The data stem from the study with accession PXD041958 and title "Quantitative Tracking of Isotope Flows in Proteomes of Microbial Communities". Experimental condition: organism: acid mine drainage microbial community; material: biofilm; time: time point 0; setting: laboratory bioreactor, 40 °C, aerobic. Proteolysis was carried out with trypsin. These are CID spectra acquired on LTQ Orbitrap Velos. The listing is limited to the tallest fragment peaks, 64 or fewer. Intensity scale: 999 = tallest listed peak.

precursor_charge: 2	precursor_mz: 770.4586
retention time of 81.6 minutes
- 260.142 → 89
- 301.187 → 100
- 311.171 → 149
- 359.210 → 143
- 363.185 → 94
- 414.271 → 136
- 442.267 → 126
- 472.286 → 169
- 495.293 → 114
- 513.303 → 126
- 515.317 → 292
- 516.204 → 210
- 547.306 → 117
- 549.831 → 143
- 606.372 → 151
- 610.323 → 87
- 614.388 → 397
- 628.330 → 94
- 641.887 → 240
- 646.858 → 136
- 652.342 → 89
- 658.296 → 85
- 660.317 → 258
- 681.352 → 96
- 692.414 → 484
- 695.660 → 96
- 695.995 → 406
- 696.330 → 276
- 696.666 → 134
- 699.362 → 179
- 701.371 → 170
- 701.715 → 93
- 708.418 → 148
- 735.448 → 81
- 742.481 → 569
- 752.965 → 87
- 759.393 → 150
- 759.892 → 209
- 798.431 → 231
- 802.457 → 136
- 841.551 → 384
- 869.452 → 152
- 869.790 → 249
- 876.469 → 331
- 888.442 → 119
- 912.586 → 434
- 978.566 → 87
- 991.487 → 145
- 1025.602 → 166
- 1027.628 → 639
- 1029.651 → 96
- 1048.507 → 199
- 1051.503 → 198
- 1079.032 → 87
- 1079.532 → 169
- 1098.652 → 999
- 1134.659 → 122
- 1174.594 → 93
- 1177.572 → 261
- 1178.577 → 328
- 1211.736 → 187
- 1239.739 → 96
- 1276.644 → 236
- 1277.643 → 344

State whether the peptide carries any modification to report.
Modifications to report: none.

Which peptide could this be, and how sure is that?
GVTALADAVKVTLGPK, 0.99

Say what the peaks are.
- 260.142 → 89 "?"
- 301.187 → 100 "y3"
- 311.171 → 149 "b4-H2O"
- 359.210 → 143 "?"
- 363.185 → 94 "?"
- 414.271 → 136 "y4"
- 442.267 → 126 "b5"
- 472.286 → 169 "?"
- 495.293 → 114 "b6-H2O"
- 513.303 → 126 "b6"
- 515.317 → 292 "y5"
- 516.204 → 210 "?"
- 547.306 → 117 "?"
- 549.831 → 143 "y11++"
- 606.372 → 151 "y12++"
- 610.323 → 87 "b7-H2O"
- 614.388 → 397 "y6"
- 628.330 → 94 "b7"
- 641.887 → 240 "y13++"
- 646.858 → 136 "?"
- 652.342 → 89 "?"
- 658.296 → 85 "?"
- 660.317 → 258 "?"
- 681.352 → 96 "b8-H2O"
- 692.414 → 484 "y14++"
- 695.660 → 96 "?"
- 695.995 → 406 "?"
- 696.330 → 276 "?"
- 696.666 → 134 "?"
- 699.362 → 179 "b8"
- 701.371 → 170 "?"
- 701.715 → 93 "?"
- 708.418 → 148 "?"
- 735.448 → 81 "?"
- 742.481 → 569 "y7"
- 752.965 → 87 "?"
- 759.393 → 150 "?"
- 759.892 → 209 "?"
- 798.431 → 231 "b9"
- 802.457 → 136 "?"
- 841.551 → 384 "y8"
- 869.452 → 152 "?"
- 869.790 → 249 "?"
- 876.469 → 331 "?"
- 888.442 → 119 "?"
- 912.586 → 434 "y9"
- 978.566 → 87 "?"
- 991.487 → 145 "?"
- 1025.602 → 166 "b11"
- 1027.628 → 639 "?"
- 1029.651 → 96 "?"
- 1048.507 → 199 "?"
- 1051.503 → 198 "?"
- 1079.032 → 87 "?"
- 1079.532 → 169 "?"
- 1098.652 → 999 "y11"
- 1134.659 → 122 "?"
- 1174.594 → 93 "?"
- 1177.572 → 261 "?"
- 1178.577 → 328 "?"
- 1211.736 → 187 "y12"
- 1239.739 → 96 "b13"
- 1276.644 → 236 "?"
- 1277.643 → 344 "?"

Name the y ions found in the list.
y3, y4, y5, y6, y7, y8, y9, y11, y12, y13 and y14.

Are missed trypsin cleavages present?
After K10; 1 in total.

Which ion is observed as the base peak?
The m/z 1098.652 peak is y11, meaning the last 11 residues (ADAVKVTLGPK), charge 1+.